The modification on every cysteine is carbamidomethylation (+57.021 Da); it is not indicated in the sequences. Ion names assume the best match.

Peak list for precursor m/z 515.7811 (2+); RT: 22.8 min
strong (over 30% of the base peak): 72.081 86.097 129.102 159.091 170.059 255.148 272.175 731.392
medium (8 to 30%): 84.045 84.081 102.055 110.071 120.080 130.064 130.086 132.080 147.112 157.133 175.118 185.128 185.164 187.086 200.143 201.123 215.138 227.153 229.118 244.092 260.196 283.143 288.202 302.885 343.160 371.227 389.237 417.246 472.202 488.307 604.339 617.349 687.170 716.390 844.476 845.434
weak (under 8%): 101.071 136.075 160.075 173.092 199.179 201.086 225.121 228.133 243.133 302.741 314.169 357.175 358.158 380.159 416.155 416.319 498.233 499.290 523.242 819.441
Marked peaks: y1 +K 147.112; y2 +L 260.196; y3 +E 389.237; y4 +V 488.307; y5 +E 617.349; y6 +N 731.392; y7 +L 844.476; y1-18 129.102; y1-17 130.086; y3-18 371.227; a2 272.175; internal-NEV 343.160; internal-LNE 357.175; internal-EVE 358.158; internal-NEVE 472.202; Imm-V 72.081; Imm-E-18 84.045; Imm-K-17 84.081; Imm-L/I 86.097; Imm-E 102.055; Imm-W 159.091
Sequence: WLNEVELK
How sure: near certain, 99%
Modifications: none | Chemical formula: C48H75N11O14 | Calculated mass: 1029.5495 Da | Mass error: -1.8 ppm | Backbone bonds with an ion: 7 of 7 | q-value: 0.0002 | From protein: Dystrophin (Dmd, P11531) | Taxon: Mus musculus | Observed mass: 1029.548 Da

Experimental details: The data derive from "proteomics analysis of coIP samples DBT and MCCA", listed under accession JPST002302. Species: Mus musculus. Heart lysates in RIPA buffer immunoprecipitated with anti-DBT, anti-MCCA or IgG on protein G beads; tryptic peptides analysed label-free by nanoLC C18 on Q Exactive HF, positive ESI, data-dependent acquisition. Protein digestion was performed with trypsin. The spectra were recorded with HCD fragmentation.